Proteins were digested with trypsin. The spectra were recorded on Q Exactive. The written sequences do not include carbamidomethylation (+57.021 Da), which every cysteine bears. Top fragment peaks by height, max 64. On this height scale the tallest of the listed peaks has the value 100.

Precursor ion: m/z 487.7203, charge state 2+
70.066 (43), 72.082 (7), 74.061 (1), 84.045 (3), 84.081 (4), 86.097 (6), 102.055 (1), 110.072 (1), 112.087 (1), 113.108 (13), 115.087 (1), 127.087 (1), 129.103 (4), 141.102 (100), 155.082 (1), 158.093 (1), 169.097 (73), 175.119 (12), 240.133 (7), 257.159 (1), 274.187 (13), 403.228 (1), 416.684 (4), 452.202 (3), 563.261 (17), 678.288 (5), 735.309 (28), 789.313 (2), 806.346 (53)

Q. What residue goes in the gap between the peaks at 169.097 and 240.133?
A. Gap 71.036: alanine (A), residue mass 71.037.

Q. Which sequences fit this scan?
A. APADADCVR
Estimated probability: 0.99

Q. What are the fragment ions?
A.
  141.10 a2
  169.10 b2
  806.35 y7
  70.07 imm P
  735.31 y6
  274.19 y2
  175.12 y1
  240.13 b3
  72.08 imm V
  452.20 y8++
  789.31 y7-NH3
  158.09 y1-NH3
  257.16 y2-NH3
  112.09 imm R-NH3

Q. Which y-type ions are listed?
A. y1, y2, y6, y7 and y8.